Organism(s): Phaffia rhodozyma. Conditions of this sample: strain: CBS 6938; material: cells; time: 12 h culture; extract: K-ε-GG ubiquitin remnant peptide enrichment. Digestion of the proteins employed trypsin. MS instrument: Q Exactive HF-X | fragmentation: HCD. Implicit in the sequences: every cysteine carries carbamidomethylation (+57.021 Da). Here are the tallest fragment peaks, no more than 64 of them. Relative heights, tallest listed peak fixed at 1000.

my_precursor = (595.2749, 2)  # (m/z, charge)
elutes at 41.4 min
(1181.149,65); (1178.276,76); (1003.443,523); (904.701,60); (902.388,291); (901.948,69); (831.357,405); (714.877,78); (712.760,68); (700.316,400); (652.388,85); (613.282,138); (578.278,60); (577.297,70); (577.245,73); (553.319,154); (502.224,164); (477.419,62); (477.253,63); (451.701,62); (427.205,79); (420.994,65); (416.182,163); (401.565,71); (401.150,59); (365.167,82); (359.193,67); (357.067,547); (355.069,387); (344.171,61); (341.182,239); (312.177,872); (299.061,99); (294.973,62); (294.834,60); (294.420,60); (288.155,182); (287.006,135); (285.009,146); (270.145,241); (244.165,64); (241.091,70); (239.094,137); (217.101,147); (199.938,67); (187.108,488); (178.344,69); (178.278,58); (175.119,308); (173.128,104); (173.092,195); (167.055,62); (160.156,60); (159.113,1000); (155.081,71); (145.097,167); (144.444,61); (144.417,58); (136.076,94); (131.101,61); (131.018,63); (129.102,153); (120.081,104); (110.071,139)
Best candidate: SVTAMSWDHR
Match probability: 0.99
Next best: none
Modified residues: none
Elemental formula: C50H76N16O16S
Precursor error: +0.6 ppm
Intensity explained: 59%
Cleavages seen: 8 of 9
Protein: WD40-repeat-containing subunit of the 18S rRNA processing complex (A0A0F7SQI5)
Labelled peaks: 110.071 [imm H], 145.097 [internal TA-CO], 155.081 [internal TA-H2O], 159.113 [a2], 173.092 [internal TA], 175.119 [y1], 187.108 [b2], 270.145 [b3-H2O], 288.155 [b3], 312.177 [y2], 341.182 [b4-H2O], 359.193 [b4], 416.182 [y6^2+], 427.205 [y3], 451.701 [y7^2+], 502.224 [y8^2+], 613.282 [y4], 700.316 [y5], 831.357 [y6], 902.388 [y7], 1003.443 [y8]